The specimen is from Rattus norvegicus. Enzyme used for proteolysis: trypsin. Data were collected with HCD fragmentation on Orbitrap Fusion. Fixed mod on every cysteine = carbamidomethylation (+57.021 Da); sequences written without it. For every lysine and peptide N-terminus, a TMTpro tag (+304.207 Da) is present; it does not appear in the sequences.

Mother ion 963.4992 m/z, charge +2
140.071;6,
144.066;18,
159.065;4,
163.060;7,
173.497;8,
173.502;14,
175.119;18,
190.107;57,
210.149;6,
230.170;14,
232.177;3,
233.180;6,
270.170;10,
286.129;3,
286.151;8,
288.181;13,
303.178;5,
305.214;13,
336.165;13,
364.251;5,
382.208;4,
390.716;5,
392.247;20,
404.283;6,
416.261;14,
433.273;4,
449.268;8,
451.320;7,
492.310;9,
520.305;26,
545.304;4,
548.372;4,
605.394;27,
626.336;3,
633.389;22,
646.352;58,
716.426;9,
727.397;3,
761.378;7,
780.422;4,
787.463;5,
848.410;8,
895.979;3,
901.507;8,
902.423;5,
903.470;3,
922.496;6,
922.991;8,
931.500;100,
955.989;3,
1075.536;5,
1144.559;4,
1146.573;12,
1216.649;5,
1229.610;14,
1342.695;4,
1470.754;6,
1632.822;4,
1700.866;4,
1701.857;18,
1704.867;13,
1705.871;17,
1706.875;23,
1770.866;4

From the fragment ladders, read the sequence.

Precursor (2+) at m/z 963.4992: neutral mass 1924.984 Da.

y series, read from the C-terminus, beginning at water plus a proton (19.018):
y1 175.119: +156.101 = R
y2 303.178: +128.059 = Q
y3 416.261: +113.083 = L/I
y4 545.304: +129.043 = E
y5 646.352: +101.048 = T
y6 761.378: +115.026 = D
y7 848.410: +87.032 = S
y9 1075.536: +227.126 = possibly A + R, or L/I + N, or Q + V (order not shown)
y10 1146.573: +71.037 = A
From: last y ion; to: whole peptide (MH+); difference: 779.42 = unidentified residues

Here is the b series, read from the N-terminus and starting from a proton (1.007):
b1 392.247: +391.240 = S with the terminal +304.21
b2 449.268: +57.021 = G
b3 520.305: +71.037 = A
b4 633.389: +113.084 = L/I
b5 780.422: +147.033 = M(+15.99)

Result: SGALM(ox)A<227.126>SDTELQR, incomplete where a mass is shown. L stands for leucine or isoleucine, which have the same mass.

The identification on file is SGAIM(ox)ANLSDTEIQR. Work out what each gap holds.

Gap 227.126 -> NL (227.127)
Total: 1924.985 Da calculated, 1924.984 Da from the precursor.

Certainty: 99%
Ions assigned: 175.119 [y1], 286.151 [y2-NH3], 303.178 [y2], 305.214 [intact tag], 364.251 [a1], 392.247 [b1], 416.261 [y3], 449.268 [b2], 492.310 [a3], 520.305 [b3], 545.304 [y4], 605.394 [a4], 633.389 [b4], 646.352 [y5], 716.426 [b5-CH4SO], 761.378 [y6], 780.422 [b5], 787.463 [b6-CH4SO], 848.410 [y7], 901.507 [b7-CH4SO], 931.500 [precursor-CH4SO^2+], 1075.536 [y9], 1146.573 [y10], 1216.649 [b10-CH4SO], 1229.610 [y11-CH4SO], 1342.695 [y12-CH4SO], 1470.754 [y14-CH4SO]